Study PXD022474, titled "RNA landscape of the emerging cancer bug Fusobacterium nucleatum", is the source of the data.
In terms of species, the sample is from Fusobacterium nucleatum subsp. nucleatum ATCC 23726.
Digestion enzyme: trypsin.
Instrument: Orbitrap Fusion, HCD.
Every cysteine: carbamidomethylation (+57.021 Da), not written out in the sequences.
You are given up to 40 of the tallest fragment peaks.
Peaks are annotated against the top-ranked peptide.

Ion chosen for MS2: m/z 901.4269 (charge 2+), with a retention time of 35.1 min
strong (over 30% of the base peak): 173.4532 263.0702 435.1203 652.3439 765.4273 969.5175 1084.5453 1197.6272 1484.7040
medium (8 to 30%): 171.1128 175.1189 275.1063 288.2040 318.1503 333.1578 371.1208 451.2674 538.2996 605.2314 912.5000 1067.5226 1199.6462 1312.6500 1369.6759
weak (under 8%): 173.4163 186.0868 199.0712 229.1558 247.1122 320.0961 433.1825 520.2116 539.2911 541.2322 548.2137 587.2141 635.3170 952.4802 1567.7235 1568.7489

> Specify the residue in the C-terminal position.
Arginine [R].

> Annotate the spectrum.
y1 +R at 175.12 | y2 +L at 288.20 | y3 +Y at 451.27 | y4 +S at 538.30 | y5 +N at 652.34 | y6 +I at 765.43 | y7 +F at 912.50 | y8 +G at 969.52 | y9 +D at 1084.55 | y10 +I at 1197.63 | y11 +D at 1312.65 | y12 +G at 1369.68 | y13 +D at 1484.70 | b2 +AV at 171.11 | b3 +M[+15.9949] at 318.15 | b6 +DGD at 605.23 | y5-NH3 at 635.32 | y9-NH3 at 1067.52 | b6-H2O at 587.21 | internal VM[+15.9949] at 247.11 | internal M[+15.9949]D at 263.07 | internal M[+15.9949]DGD at 435.12

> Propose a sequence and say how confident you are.
AVM[+15.9949]DGDIDGFINSYLR - 0.99

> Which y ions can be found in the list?
y1, y2, y3, y4, y5, y6, y7, y8, y9, y10, y11, y12 and y13.

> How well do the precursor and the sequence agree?
Expected m/z 901.4249; deviation +2.2 ppm.